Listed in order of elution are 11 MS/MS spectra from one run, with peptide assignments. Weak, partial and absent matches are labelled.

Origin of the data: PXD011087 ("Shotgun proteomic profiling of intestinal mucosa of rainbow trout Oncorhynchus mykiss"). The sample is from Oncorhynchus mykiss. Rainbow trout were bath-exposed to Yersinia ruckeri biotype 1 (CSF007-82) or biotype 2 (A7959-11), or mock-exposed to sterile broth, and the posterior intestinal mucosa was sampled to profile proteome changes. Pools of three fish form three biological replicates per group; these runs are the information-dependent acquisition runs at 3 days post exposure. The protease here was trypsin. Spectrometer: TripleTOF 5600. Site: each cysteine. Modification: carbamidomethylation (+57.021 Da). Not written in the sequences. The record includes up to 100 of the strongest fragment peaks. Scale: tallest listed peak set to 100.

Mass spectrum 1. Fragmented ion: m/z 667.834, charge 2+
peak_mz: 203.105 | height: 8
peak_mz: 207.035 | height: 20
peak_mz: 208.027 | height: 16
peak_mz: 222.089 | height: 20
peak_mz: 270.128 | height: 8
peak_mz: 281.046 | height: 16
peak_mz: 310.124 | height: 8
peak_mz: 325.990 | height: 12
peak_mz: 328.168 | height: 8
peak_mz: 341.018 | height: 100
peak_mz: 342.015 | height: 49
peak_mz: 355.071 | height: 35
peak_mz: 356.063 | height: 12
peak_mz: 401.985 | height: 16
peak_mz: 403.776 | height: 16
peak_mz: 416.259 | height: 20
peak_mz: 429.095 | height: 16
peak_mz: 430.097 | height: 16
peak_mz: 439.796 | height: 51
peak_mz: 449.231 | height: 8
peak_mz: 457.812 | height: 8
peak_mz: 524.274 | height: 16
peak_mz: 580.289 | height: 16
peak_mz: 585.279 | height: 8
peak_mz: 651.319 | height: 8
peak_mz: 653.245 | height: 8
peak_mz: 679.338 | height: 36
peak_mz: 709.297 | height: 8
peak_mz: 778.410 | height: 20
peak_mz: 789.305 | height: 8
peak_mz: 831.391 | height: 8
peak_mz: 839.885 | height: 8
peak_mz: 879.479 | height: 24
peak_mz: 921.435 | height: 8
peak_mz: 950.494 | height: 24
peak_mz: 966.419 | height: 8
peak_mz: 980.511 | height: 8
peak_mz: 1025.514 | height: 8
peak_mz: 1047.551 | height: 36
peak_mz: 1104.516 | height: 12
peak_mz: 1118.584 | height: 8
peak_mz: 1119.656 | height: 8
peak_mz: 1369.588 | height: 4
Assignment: ESAPATVVMSSQK
Match probability: 0.99
PTMs: none
Share of listed intensity explained: 20%
Fragment assignments: y4 at 449.23, y6 at 679.34, y7 at 778.41, y9 at 950.49, y10 at 1047.55, y10^2 at 524.27, y11 at 1118.58

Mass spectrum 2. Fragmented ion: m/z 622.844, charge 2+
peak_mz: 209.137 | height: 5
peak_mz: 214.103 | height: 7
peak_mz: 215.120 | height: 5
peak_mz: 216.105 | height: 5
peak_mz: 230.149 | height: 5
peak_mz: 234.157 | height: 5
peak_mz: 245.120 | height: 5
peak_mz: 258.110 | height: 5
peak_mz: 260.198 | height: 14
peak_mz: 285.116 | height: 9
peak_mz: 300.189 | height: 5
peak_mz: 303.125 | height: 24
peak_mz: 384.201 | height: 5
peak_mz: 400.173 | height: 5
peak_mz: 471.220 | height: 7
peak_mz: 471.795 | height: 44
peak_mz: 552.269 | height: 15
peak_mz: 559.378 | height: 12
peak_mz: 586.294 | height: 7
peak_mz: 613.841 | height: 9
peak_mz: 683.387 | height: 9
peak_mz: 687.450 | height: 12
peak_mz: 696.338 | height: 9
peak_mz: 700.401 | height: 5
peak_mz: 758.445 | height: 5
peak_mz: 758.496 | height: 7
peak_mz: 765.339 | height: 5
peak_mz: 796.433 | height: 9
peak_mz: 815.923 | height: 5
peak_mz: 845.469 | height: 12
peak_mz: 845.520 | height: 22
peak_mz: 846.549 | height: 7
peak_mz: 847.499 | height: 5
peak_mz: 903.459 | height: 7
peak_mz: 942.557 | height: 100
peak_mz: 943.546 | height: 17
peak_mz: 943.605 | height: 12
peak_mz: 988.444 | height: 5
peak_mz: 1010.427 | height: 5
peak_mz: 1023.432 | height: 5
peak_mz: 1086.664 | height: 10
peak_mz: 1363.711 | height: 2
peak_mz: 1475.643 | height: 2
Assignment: ASGSPSAQSVILK
Match probability: 0.90
PTMs: none
Share of listed intensity explained: 44%
Fragment assignments: y2 at 260.20, y5 at 559.38, y6 at 687.45, y8 at 845.52, y9 at 942.56, b4 at 303.13, b4-H2O at 285.12, p-H2O^2 at 613.84, internal-PSAQS at 471.22

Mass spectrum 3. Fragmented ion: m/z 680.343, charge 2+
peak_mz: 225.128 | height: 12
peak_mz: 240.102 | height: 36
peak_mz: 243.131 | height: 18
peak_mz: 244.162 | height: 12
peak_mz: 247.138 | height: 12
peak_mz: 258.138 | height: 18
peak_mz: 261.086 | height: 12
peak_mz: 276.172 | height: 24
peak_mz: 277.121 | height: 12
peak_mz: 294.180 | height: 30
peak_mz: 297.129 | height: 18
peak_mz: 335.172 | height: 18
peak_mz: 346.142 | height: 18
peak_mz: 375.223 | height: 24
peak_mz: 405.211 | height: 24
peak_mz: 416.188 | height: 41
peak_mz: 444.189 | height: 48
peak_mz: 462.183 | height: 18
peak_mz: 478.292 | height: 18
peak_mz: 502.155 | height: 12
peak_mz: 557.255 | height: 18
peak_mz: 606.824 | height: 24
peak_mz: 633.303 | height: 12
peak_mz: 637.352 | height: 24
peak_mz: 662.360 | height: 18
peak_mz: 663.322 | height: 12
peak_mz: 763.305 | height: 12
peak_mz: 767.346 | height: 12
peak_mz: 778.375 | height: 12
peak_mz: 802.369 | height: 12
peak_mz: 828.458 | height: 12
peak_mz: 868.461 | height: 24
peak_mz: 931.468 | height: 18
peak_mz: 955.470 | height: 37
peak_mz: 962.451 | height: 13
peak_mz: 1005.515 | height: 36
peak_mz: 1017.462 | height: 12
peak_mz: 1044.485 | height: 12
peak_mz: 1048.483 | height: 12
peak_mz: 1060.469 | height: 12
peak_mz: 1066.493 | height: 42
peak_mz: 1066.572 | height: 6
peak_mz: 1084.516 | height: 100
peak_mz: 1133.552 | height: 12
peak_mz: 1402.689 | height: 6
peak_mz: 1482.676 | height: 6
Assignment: FKESSTSDALFK
Match probability: 0.90
PTMs: none
Share of listed intensity explained: 35%
Fragment assignments: y2 at 294.18, y4 at 478.29, y9 at 955.47, y10 at 1084.52, b2 at 276.17, b3 at 405.21, b7 at 767.35, b10 at 1066.49, y6-H2O at 662.36, y6-NH3 at 663.32, b10-H2O at 1048.48

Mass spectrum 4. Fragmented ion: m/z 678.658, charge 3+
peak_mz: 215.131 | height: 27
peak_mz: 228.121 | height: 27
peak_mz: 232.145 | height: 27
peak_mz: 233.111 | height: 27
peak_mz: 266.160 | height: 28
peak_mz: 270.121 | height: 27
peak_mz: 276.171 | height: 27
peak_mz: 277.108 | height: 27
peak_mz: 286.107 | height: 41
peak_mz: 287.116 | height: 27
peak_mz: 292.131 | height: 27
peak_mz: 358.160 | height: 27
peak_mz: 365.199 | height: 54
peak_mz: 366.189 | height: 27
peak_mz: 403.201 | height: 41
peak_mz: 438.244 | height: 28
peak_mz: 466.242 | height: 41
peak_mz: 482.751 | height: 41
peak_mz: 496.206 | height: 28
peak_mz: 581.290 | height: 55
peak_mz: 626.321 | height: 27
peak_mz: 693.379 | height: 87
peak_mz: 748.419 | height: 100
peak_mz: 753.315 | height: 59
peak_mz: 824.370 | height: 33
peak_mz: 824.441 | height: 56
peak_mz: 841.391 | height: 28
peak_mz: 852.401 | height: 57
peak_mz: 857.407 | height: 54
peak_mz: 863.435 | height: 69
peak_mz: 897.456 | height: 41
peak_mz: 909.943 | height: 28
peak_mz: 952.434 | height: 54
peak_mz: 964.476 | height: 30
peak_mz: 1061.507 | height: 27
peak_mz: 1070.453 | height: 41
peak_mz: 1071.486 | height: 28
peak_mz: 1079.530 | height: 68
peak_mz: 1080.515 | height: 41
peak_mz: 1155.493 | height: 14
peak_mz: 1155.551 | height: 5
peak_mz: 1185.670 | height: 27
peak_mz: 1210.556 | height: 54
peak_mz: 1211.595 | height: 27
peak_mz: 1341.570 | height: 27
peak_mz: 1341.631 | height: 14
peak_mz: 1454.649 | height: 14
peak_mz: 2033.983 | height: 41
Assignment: SQLHNIMMDTDSSEAVKK
Match probability: 0.90
PTMs: none
Share of listed intensity explained: 32%
Fragment assignments: y7 at 748.42, y8 at 863.44, y9 at 964.48, y9^2 at 482.75, y10 at 1079.53, y11 at 1210.56, y16^2 at 909.94, b4 at 466.24, b6 at 693.38, y10-H2O at 1061.51, a4 at 438.24

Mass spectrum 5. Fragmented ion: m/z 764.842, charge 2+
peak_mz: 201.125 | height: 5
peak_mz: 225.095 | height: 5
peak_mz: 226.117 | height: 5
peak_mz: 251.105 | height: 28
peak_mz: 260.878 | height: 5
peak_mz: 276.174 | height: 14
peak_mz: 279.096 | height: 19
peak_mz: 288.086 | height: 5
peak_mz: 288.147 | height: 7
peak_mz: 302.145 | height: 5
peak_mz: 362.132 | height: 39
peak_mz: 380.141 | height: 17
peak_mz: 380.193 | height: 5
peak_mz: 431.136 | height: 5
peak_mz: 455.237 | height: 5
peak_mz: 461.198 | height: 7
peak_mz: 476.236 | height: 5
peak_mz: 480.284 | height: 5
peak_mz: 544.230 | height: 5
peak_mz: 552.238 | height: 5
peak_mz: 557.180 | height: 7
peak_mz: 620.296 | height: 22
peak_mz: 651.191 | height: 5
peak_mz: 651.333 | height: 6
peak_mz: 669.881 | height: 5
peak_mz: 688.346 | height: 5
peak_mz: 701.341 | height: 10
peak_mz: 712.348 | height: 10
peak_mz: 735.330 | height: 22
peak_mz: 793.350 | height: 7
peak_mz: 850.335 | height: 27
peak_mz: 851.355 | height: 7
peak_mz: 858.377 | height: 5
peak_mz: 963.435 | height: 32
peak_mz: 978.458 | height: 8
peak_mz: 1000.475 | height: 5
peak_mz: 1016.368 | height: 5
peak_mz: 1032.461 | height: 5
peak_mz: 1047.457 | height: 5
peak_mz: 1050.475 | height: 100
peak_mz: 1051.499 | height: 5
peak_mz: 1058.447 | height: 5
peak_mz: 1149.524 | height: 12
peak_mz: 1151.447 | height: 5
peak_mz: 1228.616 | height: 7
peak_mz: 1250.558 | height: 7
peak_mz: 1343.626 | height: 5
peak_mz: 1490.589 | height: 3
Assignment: DYTVSLDDGSAETR
Match probability: 0.90
PTMs: none
Share of listed intensity explained: 63%
Organism: Oncorhynchus mykiss
Fragment assignments: y4 at 476.24, y6 at 620.30, y7 at 735.33, y8 at 850.34, y9 at 963.44, y10 at 1050.48, y11 at 1149.52, y12 at 1250.56, b2 at 279.10, b3 at 380.14, y10-H2O at 1032.46, b3-H2O at 362.13, b4-H2O at 461.20, a2 at 251.11

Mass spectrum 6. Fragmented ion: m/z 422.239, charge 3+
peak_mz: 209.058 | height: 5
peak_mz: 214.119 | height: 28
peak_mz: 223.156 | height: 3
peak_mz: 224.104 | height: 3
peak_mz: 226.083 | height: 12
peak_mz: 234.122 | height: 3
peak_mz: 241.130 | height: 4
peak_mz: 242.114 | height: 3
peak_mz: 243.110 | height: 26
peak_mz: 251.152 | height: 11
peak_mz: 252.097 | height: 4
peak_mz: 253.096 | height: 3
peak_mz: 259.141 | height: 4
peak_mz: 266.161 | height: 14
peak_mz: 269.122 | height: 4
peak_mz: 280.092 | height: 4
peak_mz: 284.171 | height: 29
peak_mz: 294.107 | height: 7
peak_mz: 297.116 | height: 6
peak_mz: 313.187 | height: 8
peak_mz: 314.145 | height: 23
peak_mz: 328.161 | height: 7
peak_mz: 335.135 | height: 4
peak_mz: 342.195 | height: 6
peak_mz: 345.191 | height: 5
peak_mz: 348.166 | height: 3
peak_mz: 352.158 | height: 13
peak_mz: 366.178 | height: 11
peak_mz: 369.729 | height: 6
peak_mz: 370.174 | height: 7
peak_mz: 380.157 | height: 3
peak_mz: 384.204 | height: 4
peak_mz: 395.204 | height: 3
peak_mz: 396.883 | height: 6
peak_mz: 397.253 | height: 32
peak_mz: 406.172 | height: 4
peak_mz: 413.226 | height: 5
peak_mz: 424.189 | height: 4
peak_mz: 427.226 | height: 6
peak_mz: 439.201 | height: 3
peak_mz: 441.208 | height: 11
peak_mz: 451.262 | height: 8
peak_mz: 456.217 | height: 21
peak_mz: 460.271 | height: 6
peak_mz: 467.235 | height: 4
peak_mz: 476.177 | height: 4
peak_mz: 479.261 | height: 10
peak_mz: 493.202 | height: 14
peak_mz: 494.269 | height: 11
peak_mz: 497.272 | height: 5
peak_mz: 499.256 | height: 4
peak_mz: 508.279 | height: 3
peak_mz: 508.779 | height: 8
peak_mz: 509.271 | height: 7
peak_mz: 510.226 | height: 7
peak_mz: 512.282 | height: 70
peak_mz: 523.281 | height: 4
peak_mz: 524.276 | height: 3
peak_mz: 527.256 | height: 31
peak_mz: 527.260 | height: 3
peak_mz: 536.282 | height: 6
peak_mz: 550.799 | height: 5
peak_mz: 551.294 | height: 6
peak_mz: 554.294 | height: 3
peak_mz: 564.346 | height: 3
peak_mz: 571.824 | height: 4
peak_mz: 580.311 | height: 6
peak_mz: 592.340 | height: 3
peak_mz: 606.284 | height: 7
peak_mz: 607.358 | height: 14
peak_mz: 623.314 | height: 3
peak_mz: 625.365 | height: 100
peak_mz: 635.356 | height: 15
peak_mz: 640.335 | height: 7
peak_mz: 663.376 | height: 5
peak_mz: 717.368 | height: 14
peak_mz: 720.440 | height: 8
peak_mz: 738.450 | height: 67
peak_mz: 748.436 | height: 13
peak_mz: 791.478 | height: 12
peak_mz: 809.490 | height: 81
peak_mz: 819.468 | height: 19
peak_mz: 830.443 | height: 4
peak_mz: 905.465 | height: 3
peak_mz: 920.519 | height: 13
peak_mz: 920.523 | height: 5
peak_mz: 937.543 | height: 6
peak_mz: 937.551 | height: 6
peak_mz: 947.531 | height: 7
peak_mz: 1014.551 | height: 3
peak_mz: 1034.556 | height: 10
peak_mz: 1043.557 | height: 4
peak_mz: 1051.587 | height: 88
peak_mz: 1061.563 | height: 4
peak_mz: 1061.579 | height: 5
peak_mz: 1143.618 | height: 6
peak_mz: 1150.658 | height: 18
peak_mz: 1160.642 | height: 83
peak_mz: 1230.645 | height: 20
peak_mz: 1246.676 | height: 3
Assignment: NVNQALLDLHK
Match probability: 0.99
PTMs: none
Share of listed intensity explained: 63%
Fragment assignments: y2 at 284.17, y3 at 397.25, y4 at 512.28, y5 at 625.37, y5^2 at 313.19, y6 at 738.45, y6^2 at 369.73, y7 at 809.49, y8 at 937.54, y9 at 1051.59, y10 at 1150.66, b2 at 214.12, b3 at 328.16, b4 at 456.22, b5 at 527.26, b6 at 640.34, y2-H2O at 266.16, y4-H2O at 494.27, y5-H2O at 607.36, y6-H2O at 720.44, y7-H2O at 791.48, y8-NH3 at 920.52, y8-H2O^2 at 460.27, y9-NH3 at 1034.56, b5-NH3 at 510.23, b6-NH3 at 623.31, b10-H2O^2 at 550.80, internal-LH-CO at 223.16, internal-NQ at 243.11, internal-LH at 251.15, internal-NQA at 314.15, internal-DLH at 366.18, internal-NQAL at 427.23, internal-LDLH at 479.26

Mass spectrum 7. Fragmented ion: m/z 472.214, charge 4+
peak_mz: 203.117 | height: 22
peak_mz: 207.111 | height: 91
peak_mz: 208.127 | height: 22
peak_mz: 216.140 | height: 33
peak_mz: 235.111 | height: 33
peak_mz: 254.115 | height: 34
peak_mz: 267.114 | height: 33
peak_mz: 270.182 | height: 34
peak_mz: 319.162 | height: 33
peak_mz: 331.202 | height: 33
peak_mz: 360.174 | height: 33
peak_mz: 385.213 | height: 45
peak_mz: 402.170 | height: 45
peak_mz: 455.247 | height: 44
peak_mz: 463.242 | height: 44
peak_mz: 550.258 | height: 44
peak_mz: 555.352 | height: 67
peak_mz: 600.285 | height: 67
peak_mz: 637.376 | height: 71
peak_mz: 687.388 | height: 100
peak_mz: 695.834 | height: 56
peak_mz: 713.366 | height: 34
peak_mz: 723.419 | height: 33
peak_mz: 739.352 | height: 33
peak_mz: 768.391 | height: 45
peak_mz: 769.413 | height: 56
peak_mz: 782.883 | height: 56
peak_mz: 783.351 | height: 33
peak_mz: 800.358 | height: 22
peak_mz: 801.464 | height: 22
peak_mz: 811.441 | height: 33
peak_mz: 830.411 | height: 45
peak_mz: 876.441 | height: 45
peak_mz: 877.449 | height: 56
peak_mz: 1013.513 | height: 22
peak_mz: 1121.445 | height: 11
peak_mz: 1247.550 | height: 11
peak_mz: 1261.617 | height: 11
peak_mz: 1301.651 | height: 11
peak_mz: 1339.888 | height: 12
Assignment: FSSSSEFTHYLGSHSGR
Match probability: 0.90
PTMs: none
Share of listed intensity explained: 25%
Fragment assignments: y6 at 600.29, y7 at 713.37, y8 at 876.44, y9 at 1013.51, y11 at 1261.62, y12^2 at 695.83, y13^2 at 739.35, b2 at 235.11, a2 at 207.11

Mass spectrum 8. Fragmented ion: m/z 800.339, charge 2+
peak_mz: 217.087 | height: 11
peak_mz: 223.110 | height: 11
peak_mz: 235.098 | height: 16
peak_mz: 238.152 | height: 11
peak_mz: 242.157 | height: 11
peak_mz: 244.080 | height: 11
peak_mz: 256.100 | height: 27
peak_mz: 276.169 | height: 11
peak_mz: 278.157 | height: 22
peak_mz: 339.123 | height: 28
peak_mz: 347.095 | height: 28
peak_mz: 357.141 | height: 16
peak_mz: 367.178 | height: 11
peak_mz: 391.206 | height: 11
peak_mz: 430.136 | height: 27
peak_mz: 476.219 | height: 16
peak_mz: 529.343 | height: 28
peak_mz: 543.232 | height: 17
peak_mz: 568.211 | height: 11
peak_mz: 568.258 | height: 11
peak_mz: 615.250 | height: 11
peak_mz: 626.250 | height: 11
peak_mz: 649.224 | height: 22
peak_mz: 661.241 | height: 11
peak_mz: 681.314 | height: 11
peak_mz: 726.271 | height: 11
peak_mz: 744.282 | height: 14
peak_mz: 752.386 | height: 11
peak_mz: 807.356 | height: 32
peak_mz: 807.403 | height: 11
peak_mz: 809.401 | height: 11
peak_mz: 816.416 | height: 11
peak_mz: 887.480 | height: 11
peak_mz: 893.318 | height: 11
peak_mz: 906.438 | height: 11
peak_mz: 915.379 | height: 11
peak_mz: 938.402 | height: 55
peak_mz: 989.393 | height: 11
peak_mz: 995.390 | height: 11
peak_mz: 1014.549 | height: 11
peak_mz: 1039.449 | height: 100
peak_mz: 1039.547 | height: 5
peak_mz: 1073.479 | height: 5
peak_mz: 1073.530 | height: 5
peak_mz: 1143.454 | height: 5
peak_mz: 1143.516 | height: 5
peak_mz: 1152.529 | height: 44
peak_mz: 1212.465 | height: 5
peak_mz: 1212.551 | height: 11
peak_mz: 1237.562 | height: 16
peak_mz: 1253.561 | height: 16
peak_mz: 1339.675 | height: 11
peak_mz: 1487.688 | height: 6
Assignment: ADCTITMGDEDLMK
Match probability: 0.90
PTMs: only the fixed ones
Share of listed intensity explained: 39%
Organism: Oncorhynchus mykiss
Fragment assignments: y2 at 278.16, y7 at 807.36, y8 at 938.40, y9 at 1039.45, y10 at 1152.53, y11 at 1253.56, y10-NH3^2 at 568.26, b4-H2O at 430.14, b5-H2O at 543.23, internal-CTIT at 476.22

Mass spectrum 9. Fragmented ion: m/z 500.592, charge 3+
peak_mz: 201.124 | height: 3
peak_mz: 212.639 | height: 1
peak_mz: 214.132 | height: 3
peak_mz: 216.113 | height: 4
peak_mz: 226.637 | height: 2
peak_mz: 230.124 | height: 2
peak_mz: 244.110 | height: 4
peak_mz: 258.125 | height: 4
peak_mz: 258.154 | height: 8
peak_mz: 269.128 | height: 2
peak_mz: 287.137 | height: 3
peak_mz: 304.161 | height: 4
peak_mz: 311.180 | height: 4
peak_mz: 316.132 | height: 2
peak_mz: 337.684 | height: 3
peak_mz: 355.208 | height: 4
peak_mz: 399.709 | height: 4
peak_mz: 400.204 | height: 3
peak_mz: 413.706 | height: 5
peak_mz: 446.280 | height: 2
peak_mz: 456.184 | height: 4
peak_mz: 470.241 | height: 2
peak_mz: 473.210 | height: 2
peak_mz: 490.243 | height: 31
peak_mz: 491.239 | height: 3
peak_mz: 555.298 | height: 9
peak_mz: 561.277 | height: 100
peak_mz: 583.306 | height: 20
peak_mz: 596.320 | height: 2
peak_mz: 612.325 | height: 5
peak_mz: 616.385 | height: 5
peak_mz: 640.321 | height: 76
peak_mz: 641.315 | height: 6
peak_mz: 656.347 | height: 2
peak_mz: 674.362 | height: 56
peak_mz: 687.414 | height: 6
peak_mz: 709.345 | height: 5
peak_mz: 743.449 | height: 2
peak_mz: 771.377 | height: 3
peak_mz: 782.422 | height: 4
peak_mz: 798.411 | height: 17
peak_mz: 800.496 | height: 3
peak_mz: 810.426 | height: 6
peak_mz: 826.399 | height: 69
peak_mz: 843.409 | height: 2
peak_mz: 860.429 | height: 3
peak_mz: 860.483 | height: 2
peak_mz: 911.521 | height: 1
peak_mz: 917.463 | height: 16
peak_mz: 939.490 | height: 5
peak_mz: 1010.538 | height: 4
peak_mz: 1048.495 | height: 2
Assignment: unassigned

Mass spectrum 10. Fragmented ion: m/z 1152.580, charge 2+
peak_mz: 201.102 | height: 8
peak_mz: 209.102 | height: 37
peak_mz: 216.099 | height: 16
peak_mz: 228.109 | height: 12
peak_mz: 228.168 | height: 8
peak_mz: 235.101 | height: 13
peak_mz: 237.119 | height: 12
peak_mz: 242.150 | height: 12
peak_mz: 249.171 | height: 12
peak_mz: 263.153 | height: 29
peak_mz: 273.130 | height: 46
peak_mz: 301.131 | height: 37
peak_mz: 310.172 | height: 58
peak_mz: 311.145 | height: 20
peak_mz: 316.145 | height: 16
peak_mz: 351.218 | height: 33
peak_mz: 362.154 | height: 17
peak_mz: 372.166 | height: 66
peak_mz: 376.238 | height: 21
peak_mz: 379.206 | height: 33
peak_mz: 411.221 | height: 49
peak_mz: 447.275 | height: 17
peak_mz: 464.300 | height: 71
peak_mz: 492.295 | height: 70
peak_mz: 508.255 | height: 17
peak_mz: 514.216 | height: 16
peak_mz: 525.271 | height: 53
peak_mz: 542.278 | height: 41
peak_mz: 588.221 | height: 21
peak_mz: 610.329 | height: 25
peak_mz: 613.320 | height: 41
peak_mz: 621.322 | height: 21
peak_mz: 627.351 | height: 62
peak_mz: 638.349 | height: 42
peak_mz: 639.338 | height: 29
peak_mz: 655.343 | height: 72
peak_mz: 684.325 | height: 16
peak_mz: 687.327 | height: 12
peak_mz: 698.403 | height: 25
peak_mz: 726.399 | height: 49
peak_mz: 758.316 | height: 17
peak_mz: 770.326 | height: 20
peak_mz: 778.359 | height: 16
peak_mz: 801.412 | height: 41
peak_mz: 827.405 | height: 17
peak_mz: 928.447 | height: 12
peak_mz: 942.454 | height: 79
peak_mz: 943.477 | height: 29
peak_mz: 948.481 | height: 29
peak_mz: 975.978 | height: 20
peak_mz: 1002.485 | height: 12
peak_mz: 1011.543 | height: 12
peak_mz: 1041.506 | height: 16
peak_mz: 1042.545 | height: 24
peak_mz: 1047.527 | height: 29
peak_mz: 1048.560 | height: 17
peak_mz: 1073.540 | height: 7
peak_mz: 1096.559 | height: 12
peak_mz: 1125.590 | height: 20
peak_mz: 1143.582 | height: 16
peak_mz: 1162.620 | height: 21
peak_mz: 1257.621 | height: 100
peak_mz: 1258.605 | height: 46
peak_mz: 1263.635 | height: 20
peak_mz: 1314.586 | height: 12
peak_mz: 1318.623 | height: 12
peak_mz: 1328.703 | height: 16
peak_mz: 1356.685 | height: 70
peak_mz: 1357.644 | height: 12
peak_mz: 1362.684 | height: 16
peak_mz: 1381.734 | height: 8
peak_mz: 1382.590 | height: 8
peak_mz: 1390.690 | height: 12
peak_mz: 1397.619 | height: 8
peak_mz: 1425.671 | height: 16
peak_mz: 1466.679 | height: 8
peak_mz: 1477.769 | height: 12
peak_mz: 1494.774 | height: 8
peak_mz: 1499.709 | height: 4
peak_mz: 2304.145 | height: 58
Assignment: IGLAHYATDVTDVFYLNTYK
Match probability: 0.99
PTMs: none
Share of listed intensity explained: 44%
Fragment assignments: y2 at 310.17, y3 at 411.22, y4 at 525.27, y5 at 638.35, y6 at 801.41, y7 at 948.48, y10 at 1263.64, y11 at 1362.68, b5 at 492.30, b7 at 726.40, b9 at 942.45, b12 at 1257.62, b13 at 1356.69, y5-NH3 at 621.32, y17-NH3^2 at 1002.49, a5 at 464.30, p-H2O^2 at 1143.58, p at 2304.15, internal-GLA at 242.15, internal-AHY at 372.17, internal-GLAH at 379.21

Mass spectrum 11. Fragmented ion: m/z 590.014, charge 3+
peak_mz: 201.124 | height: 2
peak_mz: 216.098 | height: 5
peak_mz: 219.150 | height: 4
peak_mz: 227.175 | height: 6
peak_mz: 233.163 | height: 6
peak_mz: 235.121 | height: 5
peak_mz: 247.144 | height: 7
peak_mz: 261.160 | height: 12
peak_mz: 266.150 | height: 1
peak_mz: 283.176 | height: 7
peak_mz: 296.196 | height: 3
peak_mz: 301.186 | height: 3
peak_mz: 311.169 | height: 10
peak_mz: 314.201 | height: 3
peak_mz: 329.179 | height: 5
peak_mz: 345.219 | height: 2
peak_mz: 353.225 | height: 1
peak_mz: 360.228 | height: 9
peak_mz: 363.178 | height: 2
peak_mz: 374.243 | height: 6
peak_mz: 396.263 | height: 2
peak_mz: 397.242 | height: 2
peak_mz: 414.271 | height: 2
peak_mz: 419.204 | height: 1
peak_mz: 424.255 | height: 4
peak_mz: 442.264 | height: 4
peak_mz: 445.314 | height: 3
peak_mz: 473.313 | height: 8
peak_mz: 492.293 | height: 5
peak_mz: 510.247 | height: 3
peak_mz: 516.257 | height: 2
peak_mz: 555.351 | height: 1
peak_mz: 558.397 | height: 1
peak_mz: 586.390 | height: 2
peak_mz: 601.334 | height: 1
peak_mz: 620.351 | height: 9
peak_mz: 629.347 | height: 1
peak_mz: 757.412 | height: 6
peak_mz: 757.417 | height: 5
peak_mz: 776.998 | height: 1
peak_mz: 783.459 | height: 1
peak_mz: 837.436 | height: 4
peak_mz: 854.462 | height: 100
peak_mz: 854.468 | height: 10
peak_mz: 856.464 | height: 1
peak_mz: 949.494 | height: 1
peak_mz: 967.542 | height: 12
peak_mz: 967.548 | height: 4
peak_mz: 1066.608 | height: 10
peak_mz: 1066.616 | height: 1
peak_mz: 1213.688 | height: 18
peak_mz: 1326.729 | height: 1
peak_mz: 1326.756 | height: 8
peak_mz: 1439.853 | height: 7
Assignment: GASILIFVIPHQFIGR
Match probability: 0.99
PTMs: none
Share of listed intensity explained: 78%
Fragment assignments: y3 at 345.22, y4 at 492.29, y5 at 620.35, y6 at 757.41, y7 at 854.46, y8 at 967.55, y9 at 1066.62, y10 at 1213.69, y11 at 1326.76, y12 at 1439.85, b3 at 216.10, b4 at 329.18, b5 at 442.26, b6 at 555.35, y7-NH3 at 837.44, b4-H2O at 311.17, b5-H2O at 424.26, a4 at 301.19, a5 at 414.27, internal-SI at 201.12, internal-FV-CO at 219.15, internal-IL at 227.18, internal-IF-CO at 233.16, internal-PH at 235.12, internal-FV at 247.14, internal-IF at 261.16, internal-IFV at 360.23, internal-PHQ at 363.18, internal-LIF at 374.24, internal-LIFV at 473.31, internal-PHQF at 510.25